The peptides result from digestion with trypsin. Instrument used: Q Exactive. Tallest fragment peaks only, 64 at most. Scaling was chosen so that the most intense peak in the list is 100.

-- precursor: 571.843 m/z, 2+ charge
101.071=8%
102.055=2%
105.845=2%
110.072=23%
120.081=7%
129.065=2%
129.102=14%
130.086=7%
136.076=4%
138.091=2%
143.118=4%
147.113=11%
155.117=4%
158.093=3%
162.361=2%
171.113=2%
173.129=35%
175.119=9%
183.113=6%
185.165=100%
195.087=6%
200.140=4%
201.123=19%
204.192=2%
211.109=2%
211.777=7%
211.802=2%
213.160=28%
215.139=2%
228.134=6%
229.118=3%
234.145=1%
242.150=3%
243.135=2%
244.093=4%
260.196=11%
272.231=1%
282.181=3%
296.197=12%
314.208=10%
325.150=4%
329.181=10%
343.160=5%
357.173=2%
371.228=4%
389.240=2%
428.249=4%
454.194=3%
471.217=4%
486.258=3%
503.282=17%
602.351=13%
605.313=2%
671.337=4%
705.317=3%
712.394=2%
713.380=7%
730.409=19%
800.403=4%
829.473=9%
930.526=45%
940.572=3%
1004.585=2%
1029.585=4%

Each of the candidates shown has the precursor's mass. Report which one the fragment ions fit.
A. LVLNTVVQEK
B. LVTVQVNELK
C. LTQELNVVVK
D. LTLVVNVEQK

LVTVQVNELK, labeled B. Ion matches (b and y): 6 for A, 11 for B, 3 for C and 4 for D.

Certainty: very high, 99%
Assigned peaks:
| m/z | ion |
|---|---|
| 101.071 | imm. Q |
| 102.055 | imm. E |
| 129.102 | y1-H2O |
| 130.086 | y1-NH3 |
| 147.113 | y1 |
| 173.129 | VT-CO internal |
| 183.113 | VT-H2O internal |
| 185.165 | a2 |
| 200.140 | VQ-CO internal |
| 201.123 | VT internal |
| 213.160 | b2 |
| 215.139 | EL-CO internal |
| 228.134 | VQ internal |
| 243.135 | EL internal |
| 244.093 | NE internal |
| 260.196 | y2 |
| 296.197 | b3-H2O |
| 314.208 | b3 |
| 325.150 | VNE-H2O internal |
| 329.181 | TVQ internal |
| 343.160 | VNE internal |
| 371.228 | y3-H2O |
| 389.240 | y3 |
| 428.249 | VTVQ internal |
| 471.217 | QVNE internal |
| 486.258 | y4-NH3 |
| 503.282 | y4 |
| 602.351 | y5 |
| 712.394 | y6-H2O |
| 713.380 | y6-NH3 |
| 730.409 | y6 |
| 829.473 | y7 |
| 930.526 | y8 |
| 1029.585 | y9 |